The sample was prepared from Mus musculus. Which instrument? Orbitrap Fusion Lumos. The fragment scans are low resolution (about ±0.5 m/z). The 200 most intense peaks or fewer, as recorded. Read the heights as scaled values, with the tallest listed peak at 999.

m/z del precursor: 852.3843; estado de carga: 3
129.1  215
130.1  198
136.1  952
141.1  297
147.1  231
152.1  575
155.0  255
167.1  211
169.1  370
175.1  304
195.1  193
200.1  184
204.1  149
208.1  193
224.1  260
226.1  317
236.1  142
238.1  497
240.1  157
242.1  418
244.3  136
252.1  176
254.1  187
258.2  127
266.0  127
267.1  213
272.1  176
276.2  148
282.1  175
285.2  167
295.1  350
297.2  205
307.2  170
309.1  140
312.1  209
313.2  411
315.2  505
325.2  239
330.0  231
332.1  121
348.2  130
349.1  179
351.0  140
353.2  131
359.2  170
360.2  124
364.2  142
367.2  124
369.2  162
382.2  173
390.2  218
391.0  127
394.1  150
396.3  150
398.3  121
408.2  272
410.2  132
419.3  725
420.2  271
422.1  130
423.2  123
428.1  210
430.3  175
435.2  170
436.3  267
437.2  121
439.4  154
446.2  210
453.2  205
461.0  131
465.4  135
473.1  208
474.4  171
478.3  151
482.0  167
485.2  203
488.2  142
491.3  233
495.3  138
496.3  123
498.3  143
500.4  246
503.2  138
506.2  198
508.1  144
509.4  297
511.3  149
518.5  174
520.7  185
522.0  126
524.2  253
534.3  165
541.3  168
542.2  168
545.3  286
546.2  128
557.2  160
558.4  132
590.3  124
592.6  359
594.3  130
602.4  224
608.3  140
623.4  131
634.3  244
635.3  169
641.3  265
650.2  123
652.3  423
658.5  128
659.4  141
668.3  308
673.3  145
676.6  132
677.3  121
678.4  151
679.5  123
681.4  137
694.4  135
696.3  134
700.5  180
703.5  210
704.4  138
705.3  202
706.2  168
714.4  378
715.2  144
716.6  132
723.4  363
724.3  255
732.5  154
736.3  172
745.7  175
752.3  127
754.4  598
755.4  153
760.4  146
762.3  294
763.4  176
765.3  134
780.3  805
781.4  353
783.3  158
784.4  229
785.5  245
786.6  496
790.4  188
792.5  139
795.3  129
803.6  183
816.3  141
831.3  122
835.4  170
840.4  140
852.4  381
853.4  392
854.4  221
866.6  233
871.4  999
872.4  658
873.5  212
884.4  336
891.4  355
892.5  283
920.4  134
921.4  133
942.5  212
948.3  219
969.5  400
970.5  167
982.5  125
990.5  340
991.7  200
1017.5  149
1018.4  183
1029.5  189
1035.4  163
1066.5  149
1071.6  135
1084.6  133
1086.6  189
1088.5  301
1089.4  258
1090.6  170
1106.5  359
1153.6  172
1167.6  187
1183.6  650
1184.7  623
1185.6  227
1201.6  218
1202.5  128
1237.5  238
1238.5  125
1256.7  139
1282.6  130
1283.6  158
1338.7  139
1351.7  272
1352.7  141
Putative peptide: EEHGAQAGPASAPAPGSAPTQGS[Phospho]PFR
ID confidence: strong, 95%
Modifications: phosphorylation on S23
Molecular formula: C105H160N33O40P
Precursor error: +2.8 ppm
Explained intensity: 24%
Bond coverage: 13 of 25
Protein: Rho guanine nucleotide exchange factor 33 (Arhgef33, Q8BW86)
Location: 126-151
Taxon: Mus musculus
Observed mass: 2554.131 Da
Peak annotations: 175.1 (y1); 396.3 (b3); 419.3 (y3); 420.2 (y3 M+1); 435.2 (b4-18); 453.2 (b4); 506.2 (b5-18); 524.2 (b5); 545.3 (y5-98); 546.2 (y5-98 M+1); 602.4 (b13^2+); 634.3 (b6-18); 652.3 (b6); 705.3 (b7-18); 723.4 (b7); 762.3 (b8-18); 780.3 (b8); 781.4 (b8 M+1); 871.4 (y8-98); 872.4 (y7); 873.5 (y7 M+1); 942.5 (y9-98); 969.5 (y8); 970.5 (y8 M+1); 1017.5 (b11-18); 1029.5 (y10-98); 1035.4 (b11); 1086.6 (y11-98); 1088.5 (b12-18); 1089.4 (b12-18 M+1); 1106.5 (b12); 1183.6 (y12-98)